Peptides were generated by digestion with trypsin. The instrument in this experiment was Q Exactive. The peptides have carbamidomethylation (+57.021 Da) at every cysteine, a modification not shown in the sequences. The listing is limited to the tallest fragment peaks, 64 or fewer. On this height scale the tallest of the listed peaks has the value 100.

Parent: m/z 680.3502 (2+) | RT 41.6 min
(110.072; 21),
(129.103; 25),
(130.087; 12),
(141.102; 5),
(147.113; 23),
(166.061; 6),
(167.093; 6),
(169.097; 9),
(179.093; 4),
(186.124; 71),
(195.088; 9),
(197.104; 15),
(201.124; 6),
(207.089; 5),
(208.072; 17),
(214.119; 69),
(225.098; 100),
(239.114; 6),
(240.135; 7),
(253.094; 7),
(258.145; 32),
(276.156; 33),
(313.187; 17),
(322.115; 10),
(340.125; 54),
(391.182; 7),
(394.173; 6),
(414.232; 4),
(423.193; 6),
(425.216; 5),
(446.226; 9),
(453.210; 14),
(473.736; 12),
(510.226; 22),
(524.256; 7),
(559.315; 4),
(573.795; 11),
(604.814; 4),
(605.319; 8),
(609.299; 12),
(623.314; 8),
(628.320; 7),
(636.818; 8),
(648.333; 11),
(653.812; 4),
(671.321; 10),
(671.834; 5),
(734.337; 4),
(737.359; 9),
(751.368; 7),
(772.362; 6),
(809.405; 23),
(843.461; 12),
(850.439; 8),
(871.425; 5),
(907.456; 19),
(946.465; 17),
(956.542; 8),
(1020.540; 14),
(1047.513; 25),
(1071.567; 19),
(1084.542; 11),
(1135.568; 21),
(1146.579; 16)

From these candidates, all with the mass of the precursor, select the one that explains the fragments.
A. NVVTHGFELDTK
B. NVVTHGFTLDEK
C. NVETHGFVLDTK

Chosen: B (NVVTHGFTLDEK). Series b and y, matched ions: 12 for A, 15 for B and 4 for C.

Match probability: 99%
Assignments: imm(H) (110.07), y1-H2O+ (129.10), y1-NH3+ (130.09), y1+ (147.11), internal-HG-CO (167.09), a2+ (186.12), internal-HG (195.09), internal-VT (201.12), b2+ (214.12), internal-TH (239.11), y2-H2O+ (258.15), y2+ (276.16), b3+ (313.19), y3+ (391.18), b4+ (414.23), y8++ (473.74), y9++ (524.26), y10++ (573.80), y5+ (605.32), p-NH3++ (671.83), y7+ (809.41), y8+ (946.47), y9+ (1047.51), b10+ (1084.54), y10+ (1146.58)
Probably co-isolated: SHDLGVQISM[Oxidation]EK (2+), giving b2+ (225.10), b3+ (340.13), y3+ (423.19), b4+ (453.21), y4+ (510.23), b6+ (609.30), b7+ (737.36), y6+ (751.37), b8+ (850.44), y8+ (907.46), y9+ (1020.54), y10+ (1135.57)